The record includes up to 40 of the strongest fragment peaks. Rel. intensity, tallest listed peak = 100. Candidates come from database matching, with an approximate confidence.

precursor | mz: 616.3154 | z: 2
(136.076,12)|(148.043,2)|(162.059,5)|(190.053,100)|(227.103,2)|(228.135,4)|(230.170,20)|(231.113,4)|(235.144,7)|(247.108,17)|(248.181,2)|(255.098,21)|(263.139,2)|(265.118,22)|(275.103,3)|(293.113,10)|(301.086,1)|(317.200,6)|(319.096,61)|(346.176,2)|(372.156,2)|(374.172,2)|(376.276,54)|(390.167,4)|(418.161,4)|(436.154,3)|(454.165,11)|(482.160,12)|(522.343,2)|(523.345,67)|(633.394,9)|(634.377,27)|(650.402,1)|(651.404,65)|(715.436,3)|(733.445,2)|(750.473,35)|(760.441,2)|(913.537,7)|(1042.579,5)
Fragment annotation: 136.076 -> Imm-Y | 162.059 -> a1 | 190.053 -> b1 | 228.135 -> VQ internal | 230.170 -> whole tag | 235.144 -> YV-CO internal | 255.098 -> b2-CH4SO | 263.139 -> YV internal | 265.118 -> EY-CO internal | 275.103 -> EY-H2O internal | 293.113 -> EY internal | 301.086 -> b2-H2O | 319.096 -> b2 | 376.276 -> y1 | 418.161 -> b3-CH4SO | 454.165 -> a3 | 482.160 -> b3 | 523.345 -> y2 | 633.394 -> y3-H2O | 634.377 -> y3-NH3 | 651.404 -> y3 | 733.445 -> y4-NH3 | 750.473 -> y4 | 913.537 -> y5 | 1042.579 -> y6
Peptide call: (ac)-M(ox)EYVQFK(tmt)
Est. probability: 0.99
Modified residues: acetylation on the N-terminus, oxidation on M1 and a TMT 6/10/11-plex tag on K7; Chemical formula: C54[13C]4H87N10[15N]O16S; Monoisotopic mass: 1230.6158 Da; Intensity explained: 91%; Bonds covered: 6 of 6; From protein: HL08110p (Zasp66, Q9VSN2); Position in protein: 1-7; Neutral mass: 1230.616 Da

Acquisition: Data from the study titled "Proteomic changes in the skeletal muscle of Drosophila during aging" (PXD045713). The sample was sourced from Drosophila melanogaster. Sample details: run type: fraction series; strain: w1118; material: thorax (skeletal muscle), male; mixed conditions: age 1 week and 8 weeks; fraction: 11. Protease used: trypsin. Run on Orbitrap Fusion, fragmented with HCD.